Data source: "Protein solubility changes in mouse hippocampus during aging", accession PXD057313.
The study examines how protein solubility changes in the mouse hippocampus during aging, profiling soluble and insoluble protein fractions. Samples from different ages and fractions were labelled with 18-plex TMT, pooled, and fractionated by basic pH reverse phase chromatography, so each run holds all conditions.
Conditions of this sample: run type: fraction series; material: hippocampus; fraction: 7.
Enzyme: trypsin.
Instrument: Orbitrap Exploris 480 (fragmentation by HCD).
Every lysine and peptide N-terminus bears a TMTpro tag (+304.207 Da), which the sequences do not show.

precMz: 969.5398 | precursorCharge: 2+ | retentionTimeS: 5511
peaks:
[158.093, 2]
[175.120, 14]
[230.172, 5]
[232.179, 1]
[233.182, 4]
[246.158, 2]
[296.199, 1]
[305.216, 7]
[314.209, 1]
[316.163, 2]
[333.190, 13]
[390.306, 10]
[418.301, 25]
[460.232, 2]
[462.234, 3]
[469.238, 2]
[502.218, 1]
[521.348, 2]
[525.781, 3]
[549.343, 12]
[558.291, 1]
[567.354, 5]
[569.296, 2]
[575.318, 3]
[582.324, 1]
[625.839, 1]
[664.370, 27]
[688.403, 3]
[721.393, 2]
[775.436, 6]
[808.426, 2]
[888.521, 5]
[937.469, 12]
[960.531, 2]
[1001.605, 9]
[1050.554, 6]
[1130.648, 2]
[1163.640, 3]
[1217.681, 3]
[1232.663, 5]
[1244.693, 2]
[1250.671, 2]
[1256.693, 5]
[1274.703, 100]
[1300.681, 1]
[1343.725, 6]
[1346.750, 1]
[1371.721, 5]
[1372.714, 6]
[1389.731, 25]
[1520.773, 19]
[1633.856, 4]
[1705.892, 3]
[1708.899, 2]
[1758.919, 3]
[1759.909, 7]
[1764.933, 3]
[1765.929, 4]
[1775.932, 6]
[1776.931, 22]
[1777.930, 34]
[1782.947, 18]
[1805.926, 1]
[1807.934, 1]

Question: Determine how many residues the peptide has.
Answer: The peptide has 15 residues.

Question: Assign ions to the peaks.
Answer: 158.09 = y1-17, 175.12 = y1, 246.16 = y2, 296.20 = int. ILS-18, 305.22 = intact tag, 314.21 = int. ILS, 316.16 = y3-17, 333.19 = y3, 390.31 = a1, 418.30 = b1, 462.23 = y4, 521.35 = a2, 549.34 = b2, 558.29 = y5-17, 575.32 = y5, 664.37 = b3, 688.40 = y6, 721.39 = b4, 775.44 = y7, 808.43 = b5, 888.52 = y8, 937.47 = b6, 960.53 = parent-18^2, 1001.61 = y9, 1050.55 = b7, 1130.65 = y10, 1163.64 = b8, 1217.68 = y11, 1232.66 = b9-18, 1250.67 = b9, 1256.69 = y12-18, 1274.70 = y12, 1371.72 = y13-18, 1372.71 = y13-17, 1389.73 = y13, 1520.77 = y14

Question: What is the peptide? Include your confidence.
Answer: LMDGSEILSLLESAR
Match probability: 0.99
Lower-ranked matches: none